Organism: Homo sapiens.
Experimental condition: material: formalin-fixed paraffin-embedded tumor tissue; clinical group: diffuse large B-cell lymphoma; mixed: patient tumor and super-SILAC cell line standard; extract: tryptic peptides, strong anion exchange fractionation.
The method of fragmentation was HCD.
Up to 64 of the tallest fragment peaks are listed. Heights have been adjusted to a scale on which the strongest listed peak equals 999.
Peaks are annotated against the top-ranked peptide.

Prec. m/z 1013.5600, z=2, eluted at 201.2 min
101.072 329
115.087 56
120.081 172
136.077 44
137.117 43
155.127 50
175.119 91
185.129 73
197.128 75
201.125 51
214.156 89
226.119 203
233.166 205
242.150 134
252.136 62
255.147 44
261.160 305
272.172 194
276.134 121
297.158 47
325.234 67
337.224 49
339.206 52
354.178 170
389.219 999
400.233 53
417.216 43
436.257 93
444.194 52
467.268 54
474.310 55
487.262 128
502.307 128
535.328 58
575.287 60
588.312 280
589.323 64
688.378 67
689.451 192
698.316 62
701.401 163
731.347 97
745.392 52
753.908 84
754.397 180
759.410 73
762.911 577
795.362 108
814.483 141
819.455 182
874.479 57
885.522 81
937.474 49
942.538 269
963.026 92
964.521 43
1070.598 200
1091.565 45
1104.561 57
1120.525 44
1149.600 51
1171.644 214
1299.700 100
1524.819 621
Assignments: {"175.119": "y1 +R", "272.172": "y2 +P", "400.233": "y3 +Q", "487.262": "y4 +S", "588.312": "y5 +T", "701.401": "y6 +L", "814.483": "y7 +L", "885.522": "y8 +A", "942.538": "y9 +G", "1070.598": "y10 +Q", "1171.644": "y11 +T", "1299.700": "y12 +Q", "1524.819": "y14 +PQ", "762.911": "y14(2+)", "819.455": "y15(2+) +L", "261.160": "b2 +LF", "389.219": "b3 +Q", "502.307": "b4 +L", "255.147": "y2-NH3", "753.908": "y14-H2O(2+)", "754.397": "y14-NH3(2+)", "874.479": "y16-H2O(2+)", "233.166": "a2", "474.310": "a4", "185.129": "internal AL", "214.156": "internal QL-CO", "226.119": "internal PQ", "242.150": "internal QL", "276.134": "internal FQ", "339.206": "internal QLP", "354.178": "internal PQQ", "101.072": "immonium Q", "120.081": "immonium F"}
Proposed peptides:
#1 LFQLPQQTQGALLTSQPR (prob. 0.99)
Mods: none
Molecular formula: C90H148N26O27
Mass error: +2.3 ppm
Intensity explained: 77%
From protein: POU domain, class 2, transcription factor 2 (POU2F2, P09086)
Taxon: Homo sapiens
Order taken from the database: L1-F2, P5-Q6